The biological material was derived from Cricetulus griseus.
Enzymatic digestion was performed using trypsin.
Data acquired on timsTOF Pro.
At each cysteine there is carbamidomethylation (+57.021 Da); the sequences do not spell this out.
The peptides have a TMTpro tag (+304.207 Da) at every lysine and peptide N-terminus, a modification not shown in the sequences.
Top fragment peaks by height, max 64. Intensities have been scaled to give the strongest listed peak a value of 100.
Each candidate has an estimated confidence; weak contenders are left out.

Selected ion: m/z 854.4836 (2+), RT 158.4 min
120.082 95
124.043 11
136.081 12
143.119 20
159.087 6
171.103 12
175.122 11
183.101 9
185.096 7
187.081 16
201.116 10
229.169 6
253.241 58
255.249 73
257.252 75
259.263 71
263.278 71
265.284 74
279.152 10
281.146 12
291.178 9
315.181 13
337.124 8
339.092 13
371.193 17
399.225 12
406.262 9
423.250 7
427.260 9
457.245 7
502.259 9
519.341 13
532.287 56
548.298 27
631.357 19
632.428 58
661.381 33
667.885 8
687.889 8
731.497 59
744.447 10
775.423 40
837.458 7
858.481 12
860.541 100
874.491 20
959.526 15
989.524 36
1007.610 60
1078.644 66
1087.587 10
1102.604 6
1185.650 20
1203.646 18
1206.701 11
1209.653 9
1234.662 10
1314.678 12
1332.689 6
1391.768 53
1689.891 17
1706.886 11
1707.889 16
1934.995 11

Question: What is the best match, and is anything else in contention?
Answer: TIIVEFAQQGLNA
Estimated probability: 99%
Next best: none found

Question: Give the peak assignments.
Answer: {"502.26": "y5", "406.26": "b1", "519.34": "b2", "632.43": "b3", "731.50": "b4", "860.54": "b5", "1007.61": "b6", "1078.64": "b7", "1206.70": "b8", "1391.77": "b10", "120.08": "imm. F"}